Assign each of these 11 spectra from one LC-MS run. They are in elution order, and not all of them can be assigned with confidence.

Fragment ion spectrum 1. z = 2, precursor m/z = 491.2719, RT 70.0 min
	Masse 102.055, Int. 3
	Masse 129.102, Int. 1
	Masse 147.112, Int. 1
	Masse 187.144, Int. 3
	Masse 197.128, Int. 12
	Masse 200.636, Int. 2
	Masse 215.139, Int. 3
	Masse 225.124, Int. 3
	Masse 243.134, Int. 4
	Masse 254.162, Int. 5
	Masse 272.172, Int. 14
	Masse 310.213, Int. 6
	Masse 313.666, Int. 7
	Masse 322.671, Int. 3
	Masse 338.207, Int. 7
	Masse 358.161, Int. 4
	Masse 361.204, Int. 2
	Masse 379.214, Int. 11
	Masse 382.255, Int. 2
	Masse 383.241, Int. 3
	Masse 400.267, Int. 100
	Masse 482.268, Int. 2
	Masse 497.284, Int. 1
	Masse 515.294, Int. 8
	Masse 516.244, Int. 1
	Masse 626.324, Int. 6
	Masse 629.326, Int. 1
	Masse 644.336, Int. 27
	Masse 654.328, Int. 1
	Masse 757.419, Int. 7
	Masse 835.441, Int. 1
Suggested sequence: [Glu->pyro-Glu]-ELIEDPRK (more likely than not, 75%)
Neutral mass: 980.529 Da
What each peak is:
400.27: y3
644.34: y5
197.13: a2
379.21: y6^2
515.29: y4
757.42: y6
313.67: y5-H2O^2
338.21: b3
310.21: a3
626.32: y5-H2O
254.16: int. PR
243.13: int. IE
358.16: int. IED
215.14: int. IE-CO
225.12: b2
102.06: immonium E
383.24: y3-NH3
322.67: y5^2
382.26: y3-H2O
482.27: prec-H2O^2
497.28: y4-H2O
129.10: y1-H2O
147.11: y1

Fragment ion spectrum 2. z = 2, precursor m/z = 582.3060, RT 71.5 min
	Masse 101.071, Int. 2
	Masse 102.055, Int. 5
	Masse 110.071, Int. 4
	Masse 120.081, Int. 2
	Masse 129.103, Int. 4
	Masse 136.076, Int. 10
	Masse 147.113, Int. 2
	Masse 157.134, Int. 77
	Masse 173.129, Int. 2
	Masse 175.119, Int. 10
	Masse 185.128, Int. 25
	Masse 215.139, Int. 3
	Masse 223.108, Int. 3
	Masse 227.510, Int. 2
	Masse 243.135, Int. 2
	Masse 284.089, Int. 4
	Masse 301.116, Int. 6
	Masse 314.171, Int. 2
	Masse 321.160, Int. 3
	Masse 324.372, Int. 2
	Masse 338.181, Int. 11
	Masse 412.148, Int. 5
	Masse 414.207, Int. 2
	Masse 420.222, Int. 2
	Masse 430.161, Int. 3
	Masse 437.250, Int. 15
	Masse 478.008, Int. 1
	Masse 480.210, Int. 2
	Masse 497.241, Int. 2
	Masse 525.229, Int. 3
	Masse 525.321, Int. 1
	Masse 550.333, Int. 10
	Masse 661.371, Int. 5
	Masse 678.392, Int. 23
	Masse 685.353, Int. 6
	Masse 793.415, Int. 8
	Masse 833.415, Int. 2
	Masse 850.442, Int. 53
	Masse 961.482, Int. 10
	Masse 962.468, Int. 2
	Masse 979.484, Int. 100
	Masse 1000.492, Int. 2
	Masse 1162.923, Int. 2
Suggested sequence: AIEGDQIVYR (almost certain, 99%)
Calculated monoisotopic mass: 1162.5982 Da
Precursor error: -0.7 ppm
Protein: Dihydrolipoyllysine-residue succinyltransferase component of 2-oxoglutarate dehydrogenase complex, mitochondrial (KGD2, P19262)
Residues: 314-323
Neutral mass: 1162.597 Da
Residues the ladder does not order: A1-I2
What each peak is:
979.48: y8
157.13: a2
850.44: y7
185.13: b2
678.39: y5
437.25: y3
338.18: y2
550.33: y4
175.12: y1
136.08: immonium Y
961.48: y8-H2O
793.42: y6
301.12: int. GDQ
102.06: immonium E
661.37: y5-NH3
215.14: int. IE-CO
101.07: immonium Q
243.14: int. IE
833.42: y7-NH3
314.17: b3
420.22: y3-NH3

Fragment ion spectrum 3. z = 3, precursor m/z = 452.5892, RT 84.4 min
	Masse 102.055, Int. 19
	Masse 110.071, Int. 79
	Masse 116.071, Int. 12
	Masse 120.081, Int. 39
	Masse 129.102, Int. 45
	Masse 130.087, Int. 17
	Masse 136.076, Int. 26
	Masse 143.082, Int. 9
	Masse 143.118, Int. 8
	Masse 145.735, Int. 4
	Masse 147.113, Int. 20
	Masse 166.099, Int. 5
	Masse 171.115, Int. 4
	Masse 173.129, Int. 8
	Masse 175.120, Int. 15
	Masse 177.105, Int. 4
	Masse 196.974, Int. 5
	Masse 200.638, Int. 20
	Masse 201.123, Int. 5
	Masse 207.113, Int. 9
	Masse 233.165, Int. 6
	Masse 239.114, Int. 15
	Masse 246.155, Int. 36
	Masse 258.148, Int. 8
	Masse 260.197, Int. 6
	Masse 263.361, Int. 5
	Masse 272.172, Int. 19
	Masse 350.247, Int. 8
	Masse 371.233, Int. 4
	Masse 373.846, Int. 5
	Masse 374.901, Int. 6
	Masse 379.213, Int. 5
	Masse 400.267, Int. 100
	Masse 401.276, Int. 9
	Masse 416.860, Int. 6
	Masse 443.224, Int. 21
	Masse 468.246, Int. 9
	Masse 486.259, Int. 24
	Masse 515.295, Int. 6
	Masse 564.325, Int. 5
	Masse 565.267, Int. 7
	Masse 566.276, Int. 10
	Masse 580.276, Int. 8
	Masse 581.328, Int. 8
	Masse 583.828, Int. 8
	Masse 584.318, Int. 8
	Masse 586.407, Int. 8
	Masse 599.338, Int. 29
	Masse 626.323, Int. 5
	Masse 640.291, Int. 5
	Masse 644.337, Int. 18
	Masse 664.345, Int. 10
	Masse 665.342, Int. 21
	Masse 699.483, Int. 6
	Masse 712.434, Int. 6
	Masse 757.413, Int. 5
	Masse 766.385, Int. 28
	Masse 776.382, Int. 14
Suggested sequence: [Formyl]-TVKELIEDPRK (more likely than not, 80%); else T[Formyl]VKELIEDPRK (less likely, 5%)
The fragments leave the site open.
Protein: Dihydrolipoyllysine-residue succinyltransferase component of 2-oxoglutarate dehydrogenase complex, mitochondrial (KGD2, P19262)
Residues: 449-459
Neutral mass: 1354.746 Da
What each peak is (first sequence):
400.27: y3
129.10: y1-H2O
599.34: b5
486.26: b4
147.11: y1
200.64: y3^2
102.06: a1
644.34: y5
130.09: y1-NH3
468.25: b4-H2O
581.33: b5-H2O
258.15: y4^2
712.43: b6
515.30: y4
757.41: y6
564.33: y9^2
379.21: y6^2
626.32: y5-H2O
201.12: a2

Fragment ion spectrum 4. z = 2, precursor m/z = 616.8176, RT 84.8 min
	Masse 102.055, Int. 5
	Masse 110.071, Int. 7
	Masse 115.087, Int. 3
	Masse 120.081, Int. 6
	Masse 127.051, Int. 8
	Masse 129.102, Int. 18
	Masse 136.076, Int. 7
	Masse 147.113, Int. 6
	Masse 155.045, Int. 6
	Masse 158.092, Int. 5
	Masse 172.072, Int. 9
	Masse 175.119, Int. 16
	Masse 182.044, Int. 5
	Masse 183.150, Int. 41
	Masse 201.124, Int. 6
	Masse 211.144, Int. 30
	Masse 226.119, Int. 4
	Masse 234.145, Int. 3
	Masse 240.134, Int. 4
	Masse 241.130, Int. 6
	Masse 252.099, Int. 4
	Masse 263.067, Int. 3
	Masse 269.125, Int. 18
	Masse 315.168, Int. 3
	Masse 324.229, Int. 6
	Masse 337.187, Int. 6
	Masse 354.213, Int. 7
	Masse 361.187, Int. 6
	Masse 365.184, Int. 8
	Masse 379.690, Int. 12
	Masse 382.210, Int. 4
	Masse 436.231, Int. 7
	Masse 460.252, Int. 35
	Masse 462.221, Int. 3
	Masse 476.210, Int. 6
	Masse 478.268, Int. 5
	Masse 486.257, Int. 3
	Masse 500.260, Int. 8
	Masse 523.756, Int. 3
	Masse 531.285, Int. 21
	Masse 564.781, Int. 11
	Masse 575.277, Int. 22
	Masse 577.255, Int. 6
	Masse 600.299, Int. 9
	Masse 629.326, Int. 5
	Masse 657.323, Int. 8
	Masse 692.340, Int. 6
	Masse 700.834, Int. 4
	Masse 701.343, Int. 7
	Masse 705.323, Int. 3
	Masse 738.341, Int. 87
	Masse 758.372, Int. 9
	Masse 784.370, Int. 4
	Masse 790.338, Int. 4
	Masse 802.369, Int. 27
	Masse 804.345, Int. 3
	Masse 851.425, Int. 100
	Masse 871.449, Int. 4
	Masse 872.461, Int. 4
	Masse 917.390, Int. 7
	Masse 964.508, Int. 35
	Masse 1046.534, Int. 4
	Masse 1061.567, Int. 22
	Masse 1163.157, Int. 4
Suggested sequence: GNPLLYDGVER (almost certain, 99%)
Calculated monoisotopic mass: 1231.6197 Da
Precursor error: +0.8 ppm
Protein: Cytochrome b-c1 complex subunit 2, mitochondrial (QCR2, P07257)
Residues: 156-166
Neutral mass: 1231.621 Da
Residues the ladder does not order: G1-N2, G8-E10
What each peak is:
851.43: y7
738.34: y6
183.15: int. PL-CO
460.25: y4
964.51: y8
211.14: int. PL
575.28: y5
1061.57: y9
531.29: y9^2
269.13: b3
175.12: y1
172.07: b2
365.18: b4-NH3
354.21: a4
136.08: immonium Y
241.13: a3
155.05: b2-NH3
324.23: int. PLL
478.27: b5-NH3
158.09: y1-NH3
102.06: immonium E
382.21: b4
252.10: b3-NH3

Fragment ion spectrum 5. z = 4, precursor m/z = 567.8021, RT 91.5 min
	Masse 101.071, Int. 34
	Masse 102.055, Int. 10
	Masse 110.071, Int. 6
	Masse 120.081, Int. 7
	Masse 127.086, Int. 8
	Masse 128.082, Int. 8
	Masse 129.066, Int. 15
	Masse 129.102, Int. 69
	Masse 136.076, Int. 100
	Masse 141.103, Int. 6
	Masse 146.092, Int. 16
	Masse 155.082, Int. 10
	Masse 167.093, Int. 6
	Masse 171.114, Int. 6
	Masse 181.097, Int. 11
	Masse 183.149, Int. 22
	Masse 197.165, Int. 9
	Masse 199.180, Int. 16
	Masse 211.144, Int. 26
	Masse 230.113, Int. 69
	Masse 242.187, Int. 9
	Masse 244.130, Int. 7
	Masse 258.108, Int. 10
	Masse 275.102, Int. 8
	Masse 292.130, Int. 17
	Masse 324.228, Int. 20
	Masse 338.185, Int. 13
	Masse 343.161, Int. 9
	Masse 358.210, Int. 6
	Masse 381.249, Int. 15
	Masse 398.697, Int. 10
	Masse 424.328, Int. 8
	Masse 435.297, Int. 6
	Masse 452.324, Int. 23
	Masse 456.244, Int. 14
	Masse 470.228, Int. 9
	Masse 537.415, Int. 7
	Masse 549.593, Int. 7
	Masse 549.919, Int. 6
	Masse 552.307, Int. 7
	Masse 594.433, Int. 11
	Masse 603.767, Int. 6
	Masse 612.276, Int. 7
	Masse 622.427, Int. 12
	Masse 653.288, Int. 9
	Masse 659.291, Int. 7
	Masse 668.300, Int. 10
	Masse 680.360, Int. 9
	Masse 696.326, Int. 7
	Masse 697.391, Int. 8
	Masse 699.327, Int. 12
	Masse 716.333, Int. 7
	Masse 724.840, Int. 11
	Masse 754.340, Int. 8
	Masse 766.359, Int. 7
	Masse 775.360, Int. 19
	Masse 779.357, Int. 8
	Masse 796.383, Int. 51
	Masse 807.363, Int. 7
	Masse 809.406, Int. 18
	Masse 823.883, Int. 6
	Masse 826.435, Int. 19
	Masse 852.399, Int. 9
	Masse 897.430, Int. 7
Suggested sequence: KIPLLGPTLEDH[Carbamidomethyl]TPPEDKPN (about even, 60%); else KIPLLGPTLED[Carbamidomethyl]HTPPEDKPN (less likely, 10%); else KIPLLGPTLE[Carbamidomethyl]DHTPPEDKPN (less likely, 5%)
The fragments leave the site open.
Neutral mass: 2267.179 Da
What each peak is (first sequence):
230.11: y2
796.38: y7
452.32: b4
324.23: int. IPL
775.36: y13^2
381.25: int. PLLG
699.33: y6
622.43: b6
724.84: y12^2
594.43: a6
398.70: y7^2
102.06: immonium E
668.30: y11^2
242.19: b2
852.40: y15^2
680.36: b18^3
470.23: int. PEDK
424.33: a4
779.36: y7-NH3
659.29: y11-H2O^2
549.59: y14^3
766.36: y13-H2O^2
716.33: y12-NH3^2
897.43: y8
823.88: y14^2
110.07: immonium H
358.21: y3
435.30: b4-NH3
603.77: y10^2

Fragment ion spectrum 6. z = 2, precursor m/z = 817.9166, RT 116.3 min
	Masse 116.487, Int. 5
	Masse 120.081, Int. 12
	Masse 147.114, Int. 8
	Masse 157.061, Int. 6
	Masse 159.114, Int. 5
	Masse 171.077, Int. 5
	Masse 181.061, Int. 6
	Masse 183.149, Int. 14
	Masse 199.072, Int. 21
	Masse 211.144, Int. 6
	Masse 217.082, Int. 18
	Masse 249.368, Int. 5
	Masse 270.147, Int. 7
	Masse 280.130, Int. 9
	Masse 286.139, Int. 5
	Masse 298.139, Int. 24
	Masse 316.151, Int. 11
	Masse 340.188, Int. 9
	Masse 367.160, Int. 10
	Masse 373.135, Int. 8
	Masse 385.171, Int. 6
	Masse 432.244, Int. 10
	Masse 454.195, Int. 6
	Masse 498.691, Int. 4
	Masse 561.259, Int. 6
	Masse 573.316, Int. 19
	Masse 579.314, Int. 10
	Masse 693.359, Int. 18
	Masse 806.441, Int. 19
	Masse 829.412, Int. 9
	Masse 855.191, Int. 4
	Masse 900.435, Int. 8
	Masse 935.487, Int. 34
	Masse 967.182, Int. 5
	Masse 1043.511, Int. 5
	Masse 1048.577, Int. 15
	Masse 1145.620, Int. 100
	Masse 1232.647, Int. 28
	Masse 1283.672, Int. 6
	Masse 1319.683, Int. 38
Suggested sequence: ESVSSPIELNFDAVK (almost certain, 99%)
Calculated monoisotopic mass: 1633.8199 Da
Precursor error: -0.8 ppm
Protein: Cytochrome b-c1 complex subunit 2, mitochondrial (QCR2, P07257)
Residues: 330-344
Neutral mass: 1633.819 Da
Residues the ladder does not order: E1-S2, D12-V14
What each peak is:
1145.62: y10
1319.68: y12
935.49: y8
1232.65: y11
298.14: b3-H2O
199.07: b2-H2O
573.32: y10^2
806.44: y7
693.36: y6
217.08: b2
1048.58: y9
183.15: int. PI-CO
120.08: immonium F
316.15: b3
579.31: y5
432.24: y4
340.19: int. PIE
147.11: y1
211.14: int. PI
385.17: b4-H2O
286.14: int. DAV

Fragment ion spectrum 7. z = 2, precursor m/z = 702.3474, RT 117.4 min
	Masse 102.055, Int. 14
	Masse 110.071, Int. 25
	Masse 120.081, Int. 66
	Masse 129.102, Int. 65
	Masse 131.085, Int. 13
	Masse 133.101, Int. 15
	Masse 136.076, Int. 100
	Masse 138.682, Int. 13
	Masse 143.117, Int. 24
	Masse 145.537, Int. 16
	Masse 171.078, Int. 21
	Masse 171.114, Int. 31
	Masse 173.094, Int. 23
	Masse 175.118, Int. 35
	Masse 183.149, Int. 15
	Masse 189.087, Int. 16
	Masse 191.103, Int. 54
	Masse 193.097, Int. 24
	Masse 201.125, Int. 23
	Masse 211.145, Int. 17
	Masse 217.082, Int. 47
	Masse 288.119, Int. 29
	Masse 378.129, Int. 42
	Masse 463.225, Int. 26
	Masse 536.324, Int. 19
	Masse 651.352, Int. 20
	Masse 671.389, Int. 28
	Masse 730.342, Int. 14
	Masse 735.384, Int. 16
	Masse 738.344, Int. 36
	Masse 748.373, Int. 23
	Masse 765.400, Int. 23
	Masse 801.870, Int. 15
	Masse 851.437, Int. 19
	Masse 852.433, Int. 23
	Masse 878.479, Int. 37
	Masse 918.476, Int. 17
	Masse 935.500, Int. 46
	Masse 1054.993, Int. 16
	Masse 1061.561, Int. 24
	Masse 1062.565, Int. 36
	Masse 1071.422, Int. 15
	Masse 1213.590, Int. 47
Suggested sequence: KFFIDNLGYDTA (almost certain, 99%)
Calculated monoisotopic mass: 1402.6769 Da
Precursor error: +2.4 ppm
Protein: Mitochondrial phosphate carrier protein (MIR1, P23641)
Residues: 99-110
Neutral mass: 1402.680 Da
Residues the ladder does not order: K1-I4, Y9-D10, T11-A12
What each peak is:
136.08: immonium Y
120.08: immonium F
191.10: y2
217.08: int. DT
1213.59: b10
935.50: b8
878.48: b7
171.11: int. LG
288.12: y3-H2O
143.12: int. LG-CO
173.09: y2-H2O
748.37: b6-NH3
765.40: b6
651.35: b5
536.32: b4
918.48: b8-NH3
189.09: int. DT-CO

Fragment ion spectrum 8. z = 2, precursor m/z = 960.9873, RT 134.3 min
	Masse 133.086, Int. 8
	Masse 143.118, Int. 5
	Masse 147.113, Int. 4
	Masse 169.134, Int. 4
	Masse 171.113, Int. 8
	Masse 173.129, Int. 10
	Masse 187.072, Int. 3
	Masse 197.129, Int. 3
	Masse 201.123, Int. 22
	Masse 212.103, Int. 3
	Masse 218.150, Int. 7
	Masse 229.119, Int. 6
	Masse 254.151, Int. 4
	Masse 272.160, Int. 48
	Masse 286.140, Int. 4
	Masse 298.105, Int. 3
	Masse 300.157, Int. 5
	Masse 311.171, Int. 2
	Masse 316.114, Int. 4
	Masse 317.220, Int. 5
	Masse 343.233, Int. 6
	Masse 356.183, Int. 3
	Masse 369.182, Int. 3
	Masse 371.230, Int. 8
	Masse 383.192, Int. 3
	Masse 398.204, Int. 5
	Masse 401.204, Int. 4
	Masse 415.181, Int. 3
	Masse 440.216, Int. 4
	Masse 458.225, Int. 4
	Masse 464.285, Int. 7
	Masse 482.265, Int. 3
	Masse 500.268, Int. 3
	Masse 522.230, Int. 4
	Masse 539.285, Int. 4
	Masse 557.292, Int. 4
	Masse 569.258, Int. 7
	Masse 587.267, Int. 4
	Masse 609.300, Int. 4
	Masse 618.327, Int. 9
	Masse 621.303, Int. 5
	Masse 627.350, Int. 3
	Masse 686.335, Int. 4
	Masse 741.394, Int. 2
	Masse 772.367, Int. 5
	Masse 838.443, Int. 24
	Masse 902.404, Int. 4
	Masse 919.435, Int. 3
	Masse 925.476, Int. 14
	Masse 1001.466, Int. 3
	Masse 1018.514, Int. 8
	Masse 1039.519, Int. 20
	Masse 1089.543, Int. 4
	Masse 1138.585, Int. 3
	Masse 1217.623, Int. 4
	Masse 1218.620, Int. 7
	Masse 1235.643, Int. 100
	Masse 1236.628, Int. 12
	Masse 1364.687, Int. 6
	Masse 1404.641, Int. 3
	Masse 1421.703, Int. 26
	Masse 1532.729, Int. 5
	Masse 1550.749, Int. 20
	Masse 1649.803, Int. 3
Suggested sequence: SLAVEGEPVNSPNYFVAK (almost certain, 99%)
Calculated monoisotopic mass: 1919.9629 Da
Precursor error: -1.5 ppm
Protein: Cytochrome b-c1 complex subunit 1, mitochondrial (COR1, P07256)
Residues: 262-279
Neutral mass: 1919.960 Da
Residues the ladder does not order: S1-L2
What each peak is:
1235.64: y11
272.16: b3
1421.70: y13
838.44: y7
201.12: b2
1550.75: y14
1039.52: y9
925.48: y8
173.13: a2
618.33: y11^2
371.23: b4
171.11: int. AV
218.15: y2
1218.62: y11-NH3
464.29: y4
1364.69: y12
229.12: int. VE
343.23: a4
143.12: int. AV-CO
621.30: int. PNYFV
398.20: int. PVNS
300.16: int. AVE
1532.73: y14-H2O
317.22: y3
286.14: int. VEG
557.29: b6
169.13: int. PV-CO
316.11: int. EGE
440.22: int. EPVN
686.34: b7
1217.62: y11-H2O
147.11: y1
609.30: int. PVNSPN
254.15: b3-H2O
539.29: b6-H2O
298.11: int. EGE-H2O
212.10: int. PN
383.19: int. GEPV
482.27: b5-H2O
197.13: int. PV
500.27: b5
1138.59: y10
415.18: int. VEGE
187.07: int. EG
627.35: y5
1649.80: y15
311.17: int. PVN
741.39: y6

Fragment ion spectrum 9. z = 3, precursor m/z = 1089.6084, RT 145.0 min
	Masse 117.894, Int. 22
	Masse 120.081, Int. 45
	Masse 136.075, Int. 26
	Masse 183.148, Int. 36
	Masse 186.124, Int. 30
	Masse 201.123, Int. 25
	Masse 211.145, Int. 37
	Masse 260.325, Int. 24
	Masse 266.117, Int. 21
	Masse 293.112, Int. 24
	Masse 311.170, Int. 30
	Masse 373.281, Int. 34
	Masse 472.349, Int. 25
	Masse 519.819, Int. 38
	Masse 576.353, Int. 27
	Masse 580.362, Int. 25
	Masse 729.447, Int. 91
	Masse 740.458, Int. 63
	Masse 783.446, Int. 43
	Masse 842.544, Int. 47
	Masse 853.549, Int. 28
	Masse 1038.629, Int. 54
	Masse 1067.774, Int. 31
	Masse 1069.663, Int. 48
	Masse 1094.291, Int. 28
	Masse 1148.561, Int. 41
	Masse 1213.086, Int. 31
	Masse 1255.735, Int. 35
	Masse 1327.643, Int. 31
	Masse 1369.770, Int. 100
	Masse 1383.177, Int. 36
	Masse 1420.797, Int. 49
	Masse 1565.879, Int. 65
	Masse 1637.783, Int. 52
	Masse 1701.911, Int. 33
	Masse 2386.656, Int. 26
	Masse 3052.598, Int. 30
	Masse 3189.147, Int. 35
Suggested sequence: SLLK[Carbamidomethyl]LQLGQLYESGNPVNDANLLGAEVLIK (less likely, 35%)
Neutral mass: 3265.803 Da
What each peak is:
1369.77: y13
729.45: y7
1565.88: y15
740.46: b6
1038.63: b9
1069.66: y10
842.54: y8
783.45: y15^2
519.82: b9^2
1255.74: y12
373.28: y3
1701.91: b15
311.17: int. NPV
853.55: b7
576.35: b10^2
136.08: immonium Y
201.12: b2
472.35: y4
293.11: int. YE

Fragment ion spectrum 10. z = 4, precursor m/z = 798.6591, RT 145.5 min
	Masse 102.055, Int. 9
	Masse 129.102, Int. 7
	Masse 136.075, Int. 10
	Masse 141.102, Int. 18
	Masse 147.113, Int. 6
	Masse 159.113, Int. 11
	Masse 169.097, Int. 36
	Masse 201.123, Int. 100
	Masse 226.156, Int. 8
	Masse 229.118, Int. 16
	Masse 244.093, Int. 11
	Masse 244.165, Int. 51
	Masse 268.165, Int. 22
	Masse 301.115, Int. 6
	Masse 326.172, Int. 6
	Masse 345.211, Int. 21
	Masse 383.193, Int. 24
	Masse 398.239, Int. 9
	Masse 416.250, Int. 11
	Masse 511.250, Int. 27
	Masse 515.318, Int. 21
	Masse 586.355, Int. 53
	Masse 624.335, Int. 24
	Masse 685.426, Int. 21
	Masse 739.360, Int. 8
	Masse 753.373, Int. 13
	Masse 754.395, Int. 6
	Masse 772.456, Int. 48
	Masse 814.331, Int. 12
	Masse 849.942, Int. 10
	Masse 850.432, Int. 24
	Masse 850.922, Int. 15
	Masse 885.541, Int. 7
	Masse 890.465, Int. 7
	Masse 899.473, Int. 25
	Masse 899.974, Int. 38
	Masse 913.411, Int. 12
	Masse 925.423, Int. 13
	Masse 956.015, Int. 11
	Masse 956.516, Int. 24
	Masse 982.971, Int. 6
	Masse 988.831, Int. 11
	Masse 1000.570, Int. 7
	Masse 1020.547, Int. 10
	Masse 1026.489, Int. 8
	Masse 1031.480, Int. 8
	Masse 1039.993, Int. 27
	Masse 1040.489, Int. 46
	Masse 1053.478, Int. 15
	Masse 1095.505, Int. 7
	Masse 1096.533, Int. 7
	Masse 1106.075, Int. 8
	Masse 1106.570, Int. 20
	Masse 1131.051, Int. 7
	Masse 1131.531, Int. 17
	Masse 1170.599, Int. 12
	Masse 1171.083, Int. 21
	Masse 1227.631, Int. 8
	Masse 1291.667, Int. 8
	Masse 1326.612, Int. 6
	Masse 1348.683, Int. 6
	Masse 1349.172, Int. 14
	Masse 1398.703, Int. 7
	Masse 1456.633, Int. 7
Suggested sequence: DIPAVNGAIEGDQ[Deamidated]IVYRDYTDISVAVATPK (about even, 50%); else DIPAVN[Deamidated]GAIEGDQIVYRDYTDISVAVATPK (about even, 45%)
The fragments leave the site open.
Protein: Dihydrolipoyllysine-residue succinyltransferase component of 2-oxoglutarate dehydrogenase complex, mitochondrial (KGD2, P19262)
Residues: 307-336
Neutral mass: 3190.607 Da
What each peak is (first sequence):
201.12: a2
586.36: y6
244.17: y2
772.46: y8
899.97: y16^2 iso1
169.10: int. PA
899.47: y16^2
956.52: y17^2 iso1
624.34: y12-NH3^2
268.17: int. PAV
1171.08: y21^2
685.43: y7
345.21: y3
515.32: y5
1106.57: y20^2
141.10: int. PA-CO
229.12: b2
956.02: y17^2
416.25: y4
849.94: y15^2
136.08: immonium Y
1020.55: y18^2
398.24: y4-H2O
102.06: immonium E
1227.63: y22^2
226.16: y2-H2O
1291.67: y24^2
890.47: y16-H2O^2
885.54: y9
129.10: y1-H2O
1096.53: b20^2
1000.57: y10
1348.68: y25^2
147.11: y1
326.17: b3

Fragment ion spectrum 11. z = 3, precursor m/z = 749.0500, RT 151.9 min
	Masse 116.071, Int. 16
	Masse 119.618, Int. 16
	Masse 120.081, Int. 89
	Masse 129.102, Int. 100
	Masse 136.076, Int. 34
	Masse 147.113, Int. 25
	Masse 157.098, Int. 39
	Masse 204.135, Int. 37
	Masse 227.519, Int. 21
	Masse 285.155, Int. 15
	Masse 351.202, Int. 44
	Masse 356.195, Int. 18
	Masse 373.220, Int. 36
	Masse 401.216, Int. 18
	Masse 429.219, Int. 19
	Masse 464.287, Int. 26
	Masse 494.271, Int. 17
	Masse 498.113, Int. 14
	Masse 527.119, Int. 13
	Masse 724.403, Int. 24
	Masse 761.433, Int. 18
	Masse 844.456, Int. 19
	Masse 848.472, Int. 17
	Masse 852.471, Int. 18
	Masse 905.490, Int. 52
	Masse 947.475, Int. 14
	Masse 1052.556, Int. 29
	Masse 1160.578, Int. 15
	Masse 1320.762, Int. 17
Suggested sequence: SVAGAGVISMYDQLQM[Oxidation]ILFGK at M+1 (highly likely, 85%)
Calculated monoisotopic mass: 2243.1330 Da
Protein: ADP,ATP carrier protein 3 (AAC3, P18238)
Residues: 284-304
Neutral mass: 2244.128 Da (M+1 peak)
Residues the ladder does not order: S1-L14, M16-I17
What each peak is:
129.10: y1-H2O
120.08: immonium F
351.20: y3
204.14: y2
136.08: immonium Y
464.29: y4
147.11: y1
724.40: y6
852.47: y7
285.16: int. GAGV

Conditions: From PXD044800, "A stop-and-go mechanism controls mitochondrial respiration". Sample origin: Saccharomyces cerevisiae. The study asks how assembly of respiratory complex IV and ATP synthase (complex V) is coordinated in yeast mitochondria, identifying the protein Mra1 as a brake on complex IV assembly. Mitochondria from wild-type and knockout yeast were analysed by complexome profiling (blue-native gel slices) and by differential label-free proteomics of triplicate mitochondrial preparations. Conditions of this sample: material: mitochondria. Digested with trypsin. Instrument: Orbitrap Exploris 480.